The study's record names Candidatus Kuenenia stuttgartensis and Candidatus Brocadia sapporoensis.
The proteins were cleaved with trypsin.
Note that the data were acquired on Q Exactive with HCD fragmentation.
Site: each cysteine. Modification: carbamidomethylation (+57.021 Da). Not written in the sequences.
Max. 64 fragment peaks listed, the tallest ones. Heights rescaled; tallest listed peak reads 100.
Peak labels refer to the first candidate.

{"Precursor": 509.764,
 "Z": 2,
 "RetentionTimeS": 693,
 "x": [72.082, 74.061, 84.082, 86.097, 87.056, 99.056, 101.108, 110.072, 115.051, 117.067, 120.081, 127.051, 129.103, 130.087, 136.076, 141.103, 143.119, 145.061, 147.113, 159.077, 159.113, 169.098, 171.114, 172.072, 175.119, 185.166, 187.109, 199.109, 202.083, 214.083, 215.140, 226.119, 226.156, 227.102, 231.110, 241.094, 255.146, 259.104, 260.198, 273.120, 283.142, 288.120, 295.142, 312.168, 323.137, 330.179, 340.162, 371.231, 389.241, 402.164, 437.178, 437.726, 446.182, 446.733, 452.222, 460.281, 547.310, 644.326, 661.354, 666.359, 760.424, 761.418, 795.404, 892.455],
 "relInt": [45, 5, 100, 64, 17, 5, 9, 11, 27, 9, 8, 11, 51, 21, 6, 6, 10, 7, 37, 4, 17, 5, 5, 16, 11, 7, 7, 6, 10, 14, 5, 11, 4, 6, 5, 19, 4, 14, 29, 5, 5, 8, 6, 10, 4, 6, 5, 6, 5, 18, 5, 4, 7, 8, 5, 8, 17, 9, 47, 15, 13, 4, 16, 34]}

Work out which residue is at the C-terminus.
Lysine, symbol K.

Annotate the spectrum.
147.11 (y1 +K), 260.20 (y2 +I), 389.24 (y3 +E), 460.28 (y4 +A), 547.31 (y5 +S), 661.35 (y6 +N), 760.42 (y7 +V), 115.05 (b2 +GG), 172.07 (b3 +G), 259.10 (b4 +S), 129.10 (y1-H2O), 130.09 (y1-NH3), 371.23 (y3-H2O), 644.33 (y6-NH3), 241.09 (b4-H2O), 340.16 (b5-H2O), 87.06 (a2), 231.11 (a4), 117.07 (int(GS-CO)), 127.05 (int(GS-H2O)), 145.06 (int(GS)), 159.08 (int(SA)), 159.11 (int(SV-CO)), 169.10 (int(SV-H2O)), 187.11 (int(SV)), 202.08 (int(NS)), 273.12 (int(NSA)), 288.12 (int(SAE)), 402.16 (int(NSAE)), 72.08 (imm. V), 84.08 (imm. K-NH3), 86.10 (imm. L/I), 101.11 (imm. K)

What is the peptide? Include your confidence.
1. GGGSVNSAEIK	99%

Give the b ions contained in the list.
b2, b3 and b4.

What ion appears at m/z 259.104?
The peak at m/z 259.104 comes from b4, that is, the first 4 residues (GGGS), charge 1+.

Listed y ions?
y1, y2, y3, y4, y5, y6 and y7.

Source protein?
Nitrite oxidoreductase subunit C (nrxC, Q1PZD4, Kuenenia stuttgartiensis), residues 91 to 101; the same sequence is also encoded elsewhere (other genes: 1).